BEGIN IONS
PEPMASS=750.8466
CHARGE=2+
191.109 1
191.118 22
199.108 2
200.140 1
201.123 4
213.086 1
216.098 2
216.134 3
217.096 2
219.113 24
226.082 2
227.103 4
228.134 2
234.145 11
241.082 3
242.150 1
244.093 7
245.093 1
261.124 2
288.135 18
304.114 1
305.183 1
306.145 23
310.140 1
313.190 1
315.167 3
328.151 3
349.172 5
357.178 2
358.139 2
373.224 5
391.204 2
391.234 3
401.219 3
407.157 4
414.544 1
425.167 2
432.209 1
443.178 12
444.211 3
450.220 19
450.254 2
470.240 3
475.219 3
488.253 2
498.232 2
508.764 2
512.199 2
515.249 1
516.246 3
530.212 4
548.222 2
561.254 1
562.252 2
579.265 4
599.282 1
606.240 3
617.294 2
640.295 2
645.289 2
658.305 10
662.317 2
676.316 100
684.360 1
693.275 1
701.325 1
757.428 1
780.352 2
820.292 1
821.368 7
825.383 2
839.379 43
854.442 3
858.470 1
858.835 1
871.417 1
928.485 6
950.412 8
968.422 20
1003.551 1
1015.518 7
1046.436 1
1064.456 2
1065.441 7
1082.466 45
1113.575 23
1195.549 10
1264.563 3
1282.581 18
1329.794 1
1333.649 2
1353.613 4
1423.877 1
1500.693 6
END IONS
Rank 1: FASLNEYPETDSK (confidence 99%)
Molecular formula: C66H97N15O25 | Explained intensity: 82% | Bonds covered: 11 of 12 | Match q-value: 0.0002 | Protein match: Transcription initiation factor TFIID subunit 2 (TAF2, P23255) | Residues: 121-133 | Protein's organism: Saccharomyces cerevisiae
What each peak is:
- 191.12: a2+
- 199.11: internal PE-CO
- 200.14: internal LN-CO
- 201.12: internal SL
- 216.10: internal NE-CO
- 216.13: y2-H2O+
- 219.11: b2+
- 226.08: internal NE-H2O
- 227.10: internal PE
- 228.13: internal LN
- 234.15: y2+
- 244.09: internal NE
- 261.12: internal YP
- 288.14: b3-H2O+
- 304.11: internal TDS
- 306.15: b3+
- 310.14: internal PET-H2O
- 315.17: internal SLN
- 328.15: internal PET
- 349.17: y3+
- 357.18: internal LNE
- 401.22: b4-H2O+
- 407.16: internal NEY
- 432.21: y4-H2O+
- 443.18: internal PETD
- 444.21: internal SLNE
- 450.22: y4+
- 516.25: b5-NH3+
- 530.21: internal PETDS
- 561.25: y5-H2O+
- 579.27: y5+
- 645.29: b6-NH3+
- 658.31: y6-H2O+
- 662.32: b6+
- 676.32: y6+
- 821.37: y7-H2O+
- 825.38: b7+
- 839.38: y7+
- 950.41: y8-H2O+
- 968.42: y8+
- 1064.46: y9-H2O+
- 1065.44: y9-NH3+
- 1082.47: y9+
- 1195.55: y10+
- 1264.56: y11-H2O+
- 1282.58: y11+
- 1353.61: y12+
- 1500.69: parent+

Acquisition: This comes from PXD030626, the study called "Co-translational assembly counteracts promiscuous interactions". Taxonomy: Saccharomyces cerevisiae. Sample conditions: material: affinity pull-down eluate. Digestion of the proteins employed trypsin. The spectra were recorded on Orbitrap Fusion Lumos. Fragments with a clear isotope pattern were recalculated as singly charged ions.